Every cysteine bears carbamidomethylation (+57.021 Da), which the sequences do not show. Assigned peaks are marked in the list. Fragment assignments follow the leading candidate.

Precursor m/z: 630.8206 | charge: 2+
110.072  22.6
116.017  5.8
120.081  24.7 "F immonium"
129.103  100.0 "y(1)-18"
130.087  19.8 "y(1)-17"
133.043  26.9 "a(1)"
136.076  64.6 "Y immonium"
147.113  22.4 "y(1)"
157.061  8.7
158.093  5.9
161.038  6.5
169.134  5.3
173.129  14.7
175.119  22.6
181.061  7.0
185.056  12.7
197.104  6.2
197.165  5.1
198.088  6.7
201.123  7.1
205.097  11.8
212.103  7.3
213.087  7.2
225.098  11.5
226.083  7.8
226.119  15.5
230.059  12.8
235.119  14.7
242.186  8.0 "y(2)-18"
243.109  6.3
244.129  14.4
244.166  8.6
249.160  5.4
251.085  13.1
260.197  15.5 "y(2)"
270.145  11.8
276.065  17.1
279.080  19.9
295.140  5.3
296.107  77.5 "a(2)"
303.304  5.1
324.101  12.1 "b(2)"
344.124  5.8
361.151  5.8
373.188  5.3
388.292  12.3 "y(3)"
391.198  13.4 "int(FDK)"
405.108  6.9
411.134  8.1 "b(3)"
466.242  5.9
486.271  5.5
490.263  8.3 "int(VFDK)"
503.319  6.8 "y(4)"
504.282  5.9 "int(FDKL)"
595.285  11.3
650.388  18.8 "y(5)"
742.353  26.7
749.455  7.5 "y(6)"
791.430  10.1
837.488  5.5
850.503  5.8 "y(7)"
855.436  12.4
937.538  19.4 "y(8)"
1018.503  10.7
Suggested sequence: CYSTVFDKLK
Estimated confidence: secure
PTMs: only the fixed ones
Molecular formula: C57H89N13O17S
Bonds covered: 8 of 9
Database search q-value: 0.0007
Taxon: Bos taurus
Neutral mass: 1259.627 Da
Peptide ends: one end was not made by the enzyme
Residues the ladder does not order: C1-Y2

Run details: The origin of the sample is Mus musculus. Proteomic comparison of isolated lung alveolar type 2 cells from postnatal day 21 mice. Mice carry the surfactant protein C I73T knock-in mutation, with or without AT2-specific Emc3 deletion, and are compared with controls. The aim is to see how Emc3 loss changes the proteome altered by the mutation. Experimental condition: strain: C57BL/6J; material: isolated lung alveolar type 2 cells; genotype: Sftpc I73T knock-in with Emc3 deletion in AT2 cells (I73T/CreERT;Emc3 flox/flox). Peptides were generated by digestion with trypsin. Fragmentation was carried out by HCD, with Q Exactive HF as the instrument.